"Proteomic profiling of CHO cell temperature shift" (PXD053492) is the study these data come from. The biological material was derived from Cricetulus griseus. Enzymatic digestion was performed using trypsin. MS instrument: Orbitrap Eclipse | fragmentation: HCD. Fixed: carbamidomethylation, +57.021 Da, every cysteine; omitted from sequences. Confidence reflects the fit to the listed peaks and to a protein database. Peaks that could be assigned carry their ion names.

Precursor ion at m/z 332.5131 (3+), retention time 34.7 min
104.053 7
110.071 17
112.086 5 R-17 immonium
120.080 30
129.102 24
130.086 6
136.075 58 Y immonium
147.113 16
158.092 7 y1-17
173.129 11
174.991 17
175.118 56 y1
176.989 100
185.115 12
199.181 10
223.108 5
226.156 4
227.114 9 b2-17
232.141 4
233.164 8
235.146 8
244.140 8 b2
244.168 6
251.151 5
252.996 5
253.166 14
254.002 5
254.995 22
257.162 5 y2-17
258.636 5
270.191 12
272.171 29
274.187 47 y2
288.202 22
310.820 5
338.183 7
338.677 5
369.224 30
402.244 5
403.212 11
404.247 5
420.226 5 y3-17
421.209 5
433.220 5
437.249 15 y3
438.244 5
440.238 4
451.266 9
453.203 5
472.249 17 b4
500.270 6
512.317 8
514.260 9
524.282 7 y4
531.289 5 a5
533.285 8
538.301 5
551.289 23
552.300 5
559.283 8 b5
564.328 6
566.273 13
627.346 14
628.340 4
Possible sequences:
1. SRLDSYVR: 99%
Mods: none
Elemental formula: C42H70N14O14
Protein: Trafficking protein particle complex subunit (I79_002730, G3GY60)
Location: 127-134
Order not fixed by the main ion series: S1-R2, L3-D4